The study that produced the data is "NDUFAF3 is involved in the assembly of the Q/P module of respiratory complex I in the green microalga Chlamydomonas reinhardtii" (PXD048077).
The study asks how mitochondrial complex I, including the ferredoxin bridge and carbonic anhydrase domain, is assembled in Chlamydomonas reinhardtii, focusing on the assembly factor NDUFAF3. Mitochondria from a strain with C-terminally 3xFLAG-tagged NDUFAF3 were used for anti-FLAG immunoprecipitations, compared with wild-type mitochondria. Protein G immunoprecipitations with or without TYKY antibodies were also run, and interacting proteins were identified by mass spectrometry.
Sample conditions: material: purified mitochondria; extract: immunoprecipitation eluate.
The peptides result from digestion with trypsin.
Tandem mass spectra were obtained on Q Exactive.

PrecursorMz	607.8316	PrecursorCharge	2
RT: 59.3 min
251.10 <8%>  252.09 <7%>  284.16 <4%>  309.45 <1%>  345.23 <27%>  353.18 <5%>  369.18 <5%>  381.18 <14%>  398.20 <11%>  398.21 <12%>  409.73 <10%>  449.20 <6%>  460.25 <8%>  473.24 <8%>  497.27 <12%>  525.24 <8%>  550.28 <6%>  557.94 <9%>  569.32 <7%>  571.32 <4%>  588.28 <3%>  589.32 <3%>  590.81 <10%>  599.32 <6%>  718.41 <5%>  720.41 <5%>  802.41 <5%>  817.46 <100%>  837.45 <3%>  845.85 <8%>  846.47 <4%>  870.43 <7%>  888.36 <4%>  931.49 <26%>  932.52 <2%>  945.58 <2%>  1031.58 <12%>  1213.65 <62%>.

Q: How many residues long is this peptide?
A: Length: 11 residues.

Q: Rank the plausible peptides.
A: SPVNPIFDLGR
Posterior probability: 0.99

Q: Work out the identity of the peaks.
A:
y7 817.46
y3 345.23
y8 931.49
b4-NH3 381.18
y4 460.25
internal PIFD 473.24
b8 870.43
prec-NH3++ 599.32
y6 720.41
b3 284.16
y5-H2O 589.32

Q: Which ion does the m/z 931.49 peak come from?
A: m/z 931.49 is y8: the last 8 residues (NPIFDLGR), charge 1+.

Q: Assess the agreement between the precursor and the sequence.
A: Calculated m/z: 607.8300; error: +2.6 ppm.